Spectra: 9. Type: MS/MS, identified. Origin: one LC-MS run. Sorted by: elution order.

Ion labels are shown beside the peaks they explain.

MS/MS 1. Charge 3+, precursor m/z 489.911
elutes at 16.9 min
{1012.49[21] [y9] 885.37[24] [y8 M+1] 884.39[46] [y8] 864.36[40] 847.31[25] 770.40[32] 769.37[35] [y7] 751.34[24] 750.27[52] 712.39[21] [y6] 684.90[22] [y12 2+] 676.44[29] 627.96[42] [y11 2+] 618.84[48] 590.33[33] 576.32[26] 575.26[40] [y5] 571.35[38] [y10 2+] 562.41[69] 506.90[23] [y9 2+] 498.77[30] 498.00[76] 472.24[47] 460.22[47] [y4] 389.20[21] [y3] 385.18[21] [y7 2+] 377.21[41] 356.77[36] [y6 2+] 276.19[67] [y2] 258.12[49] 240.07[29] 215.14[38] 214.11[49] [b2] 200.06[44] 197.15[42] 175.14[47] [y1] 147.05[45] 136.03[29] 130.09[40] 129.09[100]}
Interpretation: VNLEQDGHDALTR
Match confidence: 85%
Close rivals: VNIEQDGHDALTR (prob. 15%)
The I/L forms fit the peaks equally well.
Precursor neutral mass: 1466.711 Da

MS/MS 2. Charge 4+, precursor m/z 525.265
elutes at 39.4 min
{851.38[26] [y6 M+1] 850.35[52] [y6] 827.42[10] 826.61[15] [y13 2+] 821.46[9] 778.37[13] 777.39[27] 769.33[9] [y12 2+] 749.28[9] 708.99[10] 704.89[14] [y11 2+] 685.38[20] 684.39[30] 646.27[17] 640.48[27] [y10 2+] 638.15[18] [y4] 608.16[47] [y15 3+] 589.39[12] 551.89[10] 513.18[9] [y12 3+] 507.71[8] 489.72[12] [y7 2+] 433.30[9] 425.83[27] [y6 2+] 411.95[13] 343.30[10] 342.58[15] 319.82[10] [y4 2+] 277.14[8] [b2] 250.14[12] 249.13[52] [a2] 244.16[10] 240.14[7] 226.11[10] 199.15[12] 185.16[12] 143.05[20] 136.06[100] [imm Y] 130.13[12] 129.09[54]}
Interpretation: YLGLDKEGPFKPDHYRY
Match confidence: 99%
Close rivals: none
Precursor neutral mass: 2097.031 Da

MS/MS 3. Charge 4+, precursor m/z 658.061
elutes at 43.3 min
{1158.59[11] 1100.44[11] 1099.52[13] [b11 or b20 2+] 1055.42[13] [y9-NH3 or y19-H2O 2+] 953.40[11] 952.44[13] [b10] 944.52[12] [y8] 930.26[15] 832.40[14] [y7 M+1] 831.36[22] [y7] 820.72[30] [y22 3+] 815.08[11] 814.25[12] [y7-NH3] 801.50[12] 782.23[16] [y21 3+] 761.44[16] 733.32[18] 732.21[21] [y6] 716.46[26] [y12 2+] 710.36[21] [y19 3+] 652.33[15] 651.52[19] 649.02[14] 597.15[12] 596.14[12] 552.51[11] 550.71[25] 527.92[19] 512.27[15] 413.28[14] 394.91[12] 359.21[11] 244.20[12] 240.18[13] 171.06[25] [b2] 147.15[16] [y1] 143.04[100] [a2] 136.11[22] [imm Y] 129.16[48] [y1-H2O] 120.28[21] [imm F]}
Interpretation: GIDSEGHAANFVETEQIVHYNGNK
Match confidence: 99%
Close rivals: none
Precursor neutral mass: 2628.215 Da

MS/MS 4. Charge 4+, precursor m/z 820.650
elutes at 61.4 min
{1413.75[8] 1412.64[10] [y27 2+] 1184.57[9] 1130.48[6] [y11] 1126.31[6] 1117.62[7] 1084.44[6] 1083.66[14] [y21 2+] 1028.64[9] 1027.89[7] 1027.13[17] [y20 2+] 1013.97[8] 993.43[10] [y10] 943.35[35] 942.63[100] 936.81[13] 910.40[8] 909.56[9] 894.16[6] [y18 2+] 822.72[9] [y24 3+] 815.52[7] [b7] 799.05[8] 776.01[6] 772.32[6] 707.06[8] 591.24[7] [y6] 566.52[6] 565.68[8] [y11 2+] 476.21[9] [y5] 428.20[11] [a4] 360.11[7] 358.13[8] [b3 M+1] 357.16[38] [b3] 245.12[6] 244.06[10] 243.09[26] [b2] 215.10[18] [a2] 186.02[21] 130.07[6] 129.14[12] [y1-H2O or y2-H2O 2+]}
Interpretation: IENVPFDVTVLHESPAMAAQHGMVDDGSGKK
Match confidence: 90%
Close rivals: none
Precursor neutral mass: 3278.571 Da

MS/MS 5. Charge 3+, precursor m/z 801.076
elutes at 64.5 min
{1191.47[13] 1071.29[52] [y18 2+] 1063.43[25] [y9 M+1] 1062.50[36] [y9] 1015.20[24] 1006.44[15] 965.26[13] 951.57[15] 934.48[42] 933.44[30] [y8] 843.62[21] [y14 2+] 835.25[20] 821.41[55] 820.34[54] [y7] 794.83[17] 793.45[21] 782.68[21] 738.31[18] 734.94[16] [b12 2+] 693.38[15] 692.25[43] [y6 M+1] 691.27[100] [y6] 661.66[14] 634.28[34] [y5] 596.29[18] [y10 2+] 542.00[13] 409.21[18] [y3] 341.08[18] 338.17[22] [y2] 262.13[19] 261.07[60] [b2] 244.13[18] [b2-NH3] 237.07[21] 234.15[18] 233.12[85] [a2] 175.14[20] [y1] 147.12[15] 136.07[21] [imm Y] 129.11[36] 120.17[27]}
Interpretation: FLLTQLHQETQELEGPQAYR
Match confidence: 99%
Close rivals: none
Precursor neutral mass: 2400.206 Da

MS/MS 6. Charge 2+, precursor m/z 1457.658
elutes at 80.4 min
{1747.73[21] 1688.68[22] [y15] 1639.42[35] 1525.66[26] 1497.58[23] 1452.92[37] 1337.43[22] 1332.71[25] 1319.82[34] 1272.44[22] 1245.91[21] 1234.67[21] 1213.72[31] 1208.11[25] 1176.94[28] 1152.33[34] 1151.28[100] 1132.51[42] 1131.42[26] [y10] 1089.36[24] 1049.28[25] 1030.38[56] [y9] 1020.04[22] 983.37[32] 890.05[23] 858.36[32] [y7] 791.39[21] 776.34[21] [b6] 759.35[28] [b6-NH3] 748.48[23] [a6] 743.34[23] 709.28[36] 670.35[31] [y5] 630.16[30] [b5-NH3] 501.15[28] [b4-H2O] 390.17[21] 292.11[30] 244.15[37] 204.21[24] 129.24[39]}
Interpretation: QVYQQEYGTELEDSITGDTSGYFQR
Match confidence: 90%
Close rivals: none
Precursor neutral mass: 2913.301 Da

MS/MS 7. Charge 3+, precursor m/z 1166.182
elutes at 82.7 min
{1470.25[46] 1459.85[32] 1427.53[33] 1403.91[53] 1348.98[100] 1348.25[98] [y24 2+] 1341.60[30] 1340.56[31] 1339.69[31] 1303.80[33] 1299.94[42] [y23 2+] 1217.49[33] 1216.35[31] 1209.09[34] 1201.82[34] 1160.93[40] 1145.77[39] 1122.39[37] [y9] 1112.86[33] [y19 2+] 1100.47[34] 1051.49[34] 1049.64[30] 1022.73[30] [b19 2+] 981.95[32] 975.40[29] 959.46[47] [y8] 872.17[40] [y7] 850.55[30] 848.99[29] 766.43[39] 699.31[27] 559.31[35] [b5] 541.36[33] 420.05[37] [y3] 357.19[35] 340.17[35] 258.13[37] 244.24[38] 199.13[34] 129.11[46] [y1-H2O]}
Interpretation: TSEQLDQPISACSFNHNGNIFAYSSSYDWSK
Match confidence: 90%
Close rivals: none
Precursor neutral mass: 3495.524 Da

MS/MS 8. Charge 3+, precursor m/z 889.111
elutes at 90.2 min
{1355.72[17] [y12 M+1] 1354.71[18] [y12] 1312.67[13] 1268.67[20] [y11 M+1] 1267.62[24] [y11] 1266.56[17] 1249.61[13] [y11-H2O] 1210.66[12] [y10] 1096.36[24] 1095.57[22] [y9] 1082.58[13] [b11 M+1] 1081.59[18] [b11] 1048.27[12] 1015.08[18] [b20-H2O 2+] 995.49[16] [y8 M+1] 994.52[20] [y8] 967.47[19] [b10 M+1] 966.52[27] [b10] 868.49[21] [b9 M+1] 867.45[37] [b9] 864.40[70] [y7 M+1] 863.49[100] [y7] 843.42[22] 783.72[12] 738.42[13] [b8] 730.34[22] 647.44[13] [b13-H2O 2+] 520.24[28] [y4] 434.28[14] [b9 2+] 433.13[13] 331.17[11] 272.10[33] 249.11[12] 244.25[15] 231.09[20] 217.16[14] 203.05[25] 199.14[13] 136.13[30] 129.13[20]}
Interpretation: KGPALSIAEVDTESGDTMPFVMLTR
Match confidence: 99%
Close rivals: none
Precursor neutral mass: 2664.311 Da

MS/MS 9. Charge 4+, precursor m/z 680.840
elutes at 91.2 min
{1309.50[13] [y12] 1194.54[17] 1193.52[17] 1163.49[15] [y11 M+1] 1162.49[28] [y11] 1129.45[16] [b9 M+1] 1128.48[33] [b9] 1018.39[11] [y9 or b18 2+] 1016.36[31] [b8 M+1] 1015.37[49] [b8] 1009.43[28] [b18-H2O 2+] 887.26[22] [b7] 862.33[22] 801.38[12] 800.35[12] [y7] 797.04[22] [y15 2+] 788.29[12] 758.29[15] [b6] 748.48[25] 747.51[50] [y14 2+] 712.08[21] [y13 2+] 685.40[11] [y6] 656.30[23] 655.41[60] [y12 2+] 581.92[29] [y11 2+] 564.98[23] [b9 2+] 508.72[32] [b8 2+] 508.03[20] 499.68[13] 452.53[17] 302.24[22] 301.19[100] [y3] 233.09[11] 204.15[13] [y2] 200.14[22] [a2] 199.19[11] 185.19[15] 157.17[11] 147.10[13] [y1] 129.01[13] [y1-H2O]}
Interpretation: NITHYEEQLVALFGSSMDLRDPGK
Match confidence: 99%
Close rivals: none
Precursor neutral mass: 2719.331 Da

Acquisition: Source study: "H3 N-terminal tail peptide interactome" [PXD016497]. The material is from Xenopus laevis. Sample conditions: material: egg extract; extract: biotinylated H3.3 N-terminal tail peptide pull-down, streptavidin beads. The protein sample was treated with trypsin for digestion. Fragmentation: HCD; instrument: Orbitrap Fusion. MS2 resolution: low (0.5 m/z tolerance).